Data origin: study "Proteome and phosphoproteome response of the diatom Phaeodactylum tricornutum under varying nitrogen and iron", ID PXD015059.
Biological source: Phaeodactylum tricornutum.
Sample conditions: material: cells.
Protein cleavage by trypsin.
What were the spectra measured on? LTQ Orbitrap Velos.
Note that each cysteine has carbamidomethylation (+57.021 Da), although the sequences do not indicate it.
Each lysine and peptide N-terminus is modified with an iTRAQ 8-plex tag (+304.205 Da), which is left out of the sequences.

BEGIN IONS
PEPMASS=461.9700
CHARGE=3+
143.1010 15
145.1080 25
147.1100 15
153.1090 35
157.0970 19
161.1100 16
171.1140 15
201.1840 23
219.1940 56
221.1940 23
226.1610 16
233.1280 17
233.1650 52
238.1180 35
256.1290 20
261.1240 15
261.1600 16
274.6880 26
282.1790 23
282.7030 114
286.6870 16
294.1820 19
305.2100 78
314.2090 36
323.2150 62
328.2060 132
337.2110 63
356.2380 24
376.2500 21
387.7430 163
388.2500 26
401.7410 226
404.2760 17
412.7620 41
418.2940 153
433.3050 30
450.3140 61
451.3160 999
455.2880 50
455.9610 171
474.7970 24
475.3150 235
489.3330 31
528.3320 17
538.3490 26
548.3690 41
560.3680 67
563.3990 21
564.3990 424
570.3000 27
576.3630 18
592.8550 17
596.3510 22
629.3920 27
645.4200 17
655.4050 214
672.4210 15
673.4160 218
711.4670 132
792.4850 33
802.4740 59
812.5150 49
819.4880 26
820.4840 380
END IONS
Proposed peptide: LGPTFIK
Reliability: good
Theoretical neutral mass: 1382.8747 Da
Precursor mass error: +9.7 ppm
Intensity explained: 69%
Bond coverage: 6 of 6
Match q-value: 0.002
Neutral mass: 1382.888 Da
Residues the ladder does not order: none
Ion assignments: 226.1610 is y1++, 233.1650 is FI-CO internal, 238.1180 is GPT-H2O internal, 256.1290 is GPT internal, 261.1600 is FI internal, 282.7030 is y2++, 305.2100 is whole tag, 356.2380 is y3++, 418.2940 is b1, 433.3050 is y1-H2O, 451.3160 is y1, 455.2880 is y5++, 455.9610 is prec-H2O+++, 474.7970 is y6-H2O++, 475.3150 is b2, 564.3990 is y2, 645.4200 is a4, 655.4050 is b4-H2O, 673.4160 is b4, 711.4670 is y3, 792.4850 is a5, 802.4740 is b5-H2O, 812.5150 is y4, 820.4840 is b5